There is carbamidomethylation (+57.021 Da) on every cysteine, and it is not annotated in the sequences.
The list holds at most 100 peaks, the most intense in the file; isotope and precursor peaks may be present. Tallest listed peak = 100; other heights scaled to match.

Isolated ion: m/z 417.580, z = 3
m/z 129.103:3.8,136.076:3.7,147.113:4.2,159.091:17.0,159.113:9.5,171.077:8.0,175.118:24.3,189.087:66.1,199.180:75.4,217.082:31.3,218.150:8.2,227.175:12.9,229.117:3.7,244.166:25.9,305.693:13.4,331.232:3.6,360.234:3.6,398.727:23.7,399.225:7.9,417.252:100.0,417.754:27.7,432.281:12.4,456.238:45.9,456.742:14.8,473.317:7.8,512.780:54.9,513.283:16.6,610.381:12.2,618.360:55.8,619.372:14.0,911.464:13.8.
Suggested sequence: LLIDADHLGKR
Match probability: 99%
Modified residues: none | Elemental formula: C55H95N17O16 | Calculated mass: 1249.7143 Da | Share of listed intensity explained: 46% | Cleavages seen: 7 of 10 | Organism: Pseudomonas putida | Precursor neutral mass: 1249.718 Da
Fragment matches: y1 175.12 | y3 360.23 | y4 473.32 | y5 610.38 | y5^2 305.69 | y7^2 398.73 | y8 911.46 | y8^2 456.24 | y9^2 512.78 | b2 227.18 | a2 199.18 | ID internal 229.12 | y7^2+i 399.23 | y8^2+i 456.74 | y9^2+i 513.28

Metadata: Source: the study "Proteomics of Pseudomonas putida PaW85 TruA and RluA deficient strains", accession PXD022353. Sample from Pseudomonas putida KT2440. Recorded for this sample: strain: PaW85 (KT2440 isogenic); material: whole cells; genotype: wild type; medium: M9 glucose + casamino acids; time: mid-log phase. Digestion was done with trypsin. The instrument in this experiment was LTQ Orbitrap XL.